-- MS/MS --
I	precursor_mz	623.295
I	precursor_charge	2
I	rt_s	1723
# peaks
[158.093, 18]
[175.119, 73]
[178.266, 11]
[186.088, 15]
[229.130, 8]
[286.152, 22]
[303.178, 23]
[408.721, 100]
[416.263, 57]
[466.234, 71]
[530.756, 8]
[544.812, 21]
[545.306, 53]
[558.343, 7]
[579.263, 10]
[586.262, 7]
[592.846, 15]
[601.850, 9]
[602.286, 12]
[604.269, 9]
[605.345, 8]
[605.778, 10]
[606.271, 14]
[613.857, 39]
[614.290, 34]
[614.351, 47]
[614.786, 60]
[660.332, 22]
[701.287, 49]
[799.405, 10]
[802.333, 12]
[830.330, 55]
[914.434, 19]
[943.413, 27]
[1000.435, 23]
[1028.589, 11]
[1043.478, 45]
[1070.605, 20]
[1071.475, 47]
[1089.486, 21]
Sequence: ANEDRDEIGAR
Chance of being right: 99%
Calculated mass: 1244.5745 Da
Order not fixed by the main ion series: A1-N2
Ions assigned: y1 at 175.119 | y3 at 303.178 | y4 at 416.263 | y5 at 545.306 | y6 at 660.332 | y7++ at 408.721 | y8++ at 466.234 | y9++ at 530.756 | b2 at 186.088 | b5 at 586.262 | b6 at 701.287 | b7 at 830.330 | b8 at 943.413 | b9 at 1000.435 | b10 at 1071.475 | y2-NH3 at 229.130 | y3-NH3 at 286.152 | y7-NH3 at 799.405 | y8-NH3 at 914.434 | y9-NH3 at 1043.478 | y10-NH3++ at 579.263 | a2 at 158.093 | a7 at 802.333 | prec-H2O++ at 614.290 | prec-NH3++ at 614.786

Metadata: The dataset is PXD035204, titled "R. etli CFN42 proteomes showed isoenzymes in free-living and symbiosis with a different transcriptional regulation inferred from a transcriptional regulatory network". The specimen is from Rhizobium etli CFN 42. Sample details: strain: CFN42; material: free-living cells; setting: free-living culture; time: 6 h growth; medium: minimal medium with ammonium chloride and succinate. Enzyme used for proteolysis: trypsin. For these measurements the instrument was LTQ and fragmentation was done by HCD.